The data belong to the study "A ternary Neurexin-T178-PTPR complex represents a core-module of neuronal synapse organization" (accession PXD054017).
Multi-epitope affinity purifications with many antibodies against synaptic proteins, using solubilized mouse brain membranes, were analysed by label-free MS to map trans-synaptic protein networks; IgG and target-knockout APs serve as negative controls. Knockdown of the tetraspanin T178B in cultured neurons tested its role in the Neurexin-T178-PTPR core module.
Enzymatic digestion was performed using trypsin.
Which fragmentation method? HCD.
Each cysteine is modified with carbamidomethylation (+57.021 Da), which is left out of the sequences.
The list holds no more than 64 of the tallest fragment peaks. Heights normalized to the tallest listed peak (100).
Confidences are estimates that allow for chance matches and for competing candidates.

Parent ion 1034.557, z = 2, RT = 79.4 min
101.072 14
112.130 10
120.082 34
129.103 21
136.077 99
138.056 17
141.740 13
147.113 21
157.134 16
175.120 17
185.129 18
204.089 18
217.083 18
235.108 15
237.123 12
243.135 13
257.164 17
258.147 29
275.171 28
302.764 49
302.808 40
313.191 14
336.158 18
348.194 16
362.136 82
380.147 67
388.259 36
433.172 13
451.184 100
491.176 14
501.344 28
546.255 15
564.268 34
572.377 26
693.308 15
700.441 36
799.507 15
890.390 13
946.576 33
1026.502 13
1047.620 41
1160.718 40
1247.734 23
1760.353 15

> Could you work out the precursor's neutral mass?
Taking the proton mass 1.00728 off the m/z and then multiplying by 2 gives 2067.099 Da.

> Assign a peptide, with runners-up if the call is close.
1. DTYALEQSLTFVQALIQK (confidence 99%)

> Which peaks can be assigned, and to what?
y1 = 147.113, y2 = 275.171, y3 = 388.259, y4 = 501.344, y5 = 572.377, y6 = 700.441, y7 = 799.507, y8 = 946.576, y9 = 1047.620, y10 = 1160.718, y11 = 1247.734, b2 = 217.083, b3 = 380.147, b4 = 451.184, b5 = 564.268, b6 = 693.308, y1-H2O = 129.103, y2-H2O = 257.164, y2-NH3 = 258.147, b3-H2O = 362.136, b4-H2O = 433.172, b5-H2O = 546.255, b8-H2O = 890.390, AL-CO internal = 157.134, AL internal = 185.129, YA internal = 235.108, LE internal = 243.135, TYA internal = 336.158, YAL internal = 348.194, imm. Q = 101.072, imm. F = 120.082, imm. Y = 136.077

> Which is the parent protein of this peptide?
Metabotropic glutamate receptor 7 (Grm7, Q68ED2, Mus musculus), residues 112 to 129; it is shared, with other genes numbering 1.